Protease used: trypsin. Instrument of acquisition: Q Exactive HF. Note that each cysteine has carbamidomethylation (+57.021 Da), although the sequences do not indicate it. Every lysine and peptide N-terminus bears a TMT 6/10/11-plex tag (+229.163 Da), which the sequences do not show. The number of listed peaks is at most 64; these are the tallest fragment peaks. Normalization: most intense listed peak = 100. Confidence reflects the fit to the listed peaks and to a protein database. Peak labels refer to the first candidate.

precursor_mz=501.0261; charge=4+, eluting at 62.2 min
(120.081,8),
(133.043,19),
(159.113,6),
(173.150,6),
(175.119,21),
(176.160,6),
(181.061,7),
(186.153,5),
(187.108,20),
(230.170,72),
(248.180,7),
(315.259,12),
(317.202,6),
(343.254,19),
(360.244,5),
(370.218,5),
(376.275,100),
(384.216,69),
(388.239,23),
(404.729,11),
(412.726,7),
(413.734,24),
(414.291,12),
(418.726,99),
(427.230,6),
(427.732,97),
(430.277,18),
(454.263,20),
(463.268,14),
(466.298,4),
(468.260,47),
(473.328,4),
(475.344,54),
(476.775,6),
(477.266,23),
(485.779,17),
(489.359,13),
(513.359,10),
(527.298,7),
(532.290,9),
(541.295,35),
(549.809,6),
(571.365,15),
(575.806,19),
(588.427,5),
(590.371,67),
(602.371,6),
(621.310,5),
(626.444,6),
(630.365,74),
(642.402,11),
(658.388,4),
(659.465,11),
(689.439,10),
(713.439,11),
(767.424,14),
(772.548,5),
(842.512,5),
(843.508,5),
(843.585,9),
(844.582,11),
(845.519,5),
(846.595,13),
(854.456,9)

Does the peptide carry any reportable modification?
No reportable modification.

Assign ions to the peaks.
376.28: y1, 475.34: y2, 590.37: y3, 689.44: y4, 317.20: b1, 388.24: b2, 630.37: b4, 767.42: b5, 384.22: b5^2, 854.46: b6, 427.73: b6^2, 477.27: b7^2, 541.30: b8^2, 621.31: b9^2, 418.73: b6-18^2, 468.26: b7-18^2, 532.29: b8-18^2, 360.24: a2, 473.33: a3, 602.37: a4, 159.11: internal SV-28, 187.11: internal SV, 133.04: imm(C(cam)), 230.17: tag ion

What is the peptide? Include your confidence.
* SALEHSVQCAVDVK [99%]
Likely interfering peptide: IIDAALR/2 at m/z 500.82, with 175.12: y1, 430.28: y4, 571.37: b3, 642.40: b4, 658.39: y6, 713.44: b5